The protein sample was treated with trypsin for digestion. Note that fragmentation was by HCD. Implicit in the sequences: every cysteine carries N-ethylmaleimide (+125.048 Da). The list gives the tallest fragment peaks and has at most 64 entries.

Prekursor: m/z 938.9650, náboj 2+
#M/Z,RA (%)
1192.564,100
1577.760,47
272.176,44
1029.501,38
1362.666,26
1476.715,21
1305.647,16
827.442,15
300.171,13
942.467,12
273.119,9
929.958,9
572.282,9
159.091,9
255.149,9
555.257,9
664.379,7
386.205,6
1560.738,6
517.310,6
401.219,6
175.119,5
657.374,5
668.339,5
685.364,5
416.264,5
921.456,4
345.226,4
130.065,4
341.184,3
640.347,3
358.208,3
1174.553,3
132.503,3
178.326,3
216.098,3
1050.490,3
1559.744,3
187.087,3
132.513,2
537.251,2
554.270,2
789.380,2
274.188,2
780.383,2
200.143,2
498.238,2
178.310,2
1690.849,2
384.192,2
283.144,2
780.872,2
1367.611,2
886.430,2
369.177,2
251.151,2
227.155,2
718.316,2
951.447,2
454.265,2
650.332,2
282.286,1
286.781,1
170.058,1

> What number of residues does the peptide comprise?
Residues: 16.

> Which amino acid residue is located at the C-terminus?
Arginine, i.e. R.

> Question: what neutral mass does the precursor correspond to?
It is 1875.915 Da, since (m/z − 1.00728) × 2 gives that value.

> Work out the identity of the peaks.
mz,ion
1192.564,y_10
1577.760,y_14
272.176,a_2
1029.501,y_9
1362.666,y_12
1476.715,y_13
1305.647,y_11
827.442,y_7
300.171,b_2
942.467,y_8
273.119,internal TNG
929.958,prec-H2O^2
572.282,b_5
159.091,immonium W
555.257,b_5-NH3
664.379,y_6
386.205,internal ITNG
1560.738,y_14-NH3
517.310,y_5
401.219,b_3
175.119,y_1
657.374,a_6
668.339,b_6-NH3
685.364,b_6
416.264,y_4
345.226,y_3
1174.553,y_10-H2O
216.098,internal TN
1050.490,b_9
1559.744,y_14-H2O
554.270,b_5-H2O
789.380,y_14^2
274.188,y_2
780.383,y_14-H2O^2
498.238,b_4-NH3
1690.849,y_15
780.872,y_14-NH3^2

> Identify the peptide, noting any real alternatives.
WITNGIYSDYFTAAVR
P(correct): 99%

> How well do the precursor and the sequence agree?
m/z calculated: 938.9651. Resulting error: -0.1 ppm.

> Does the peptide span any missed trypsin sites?
No missed sites.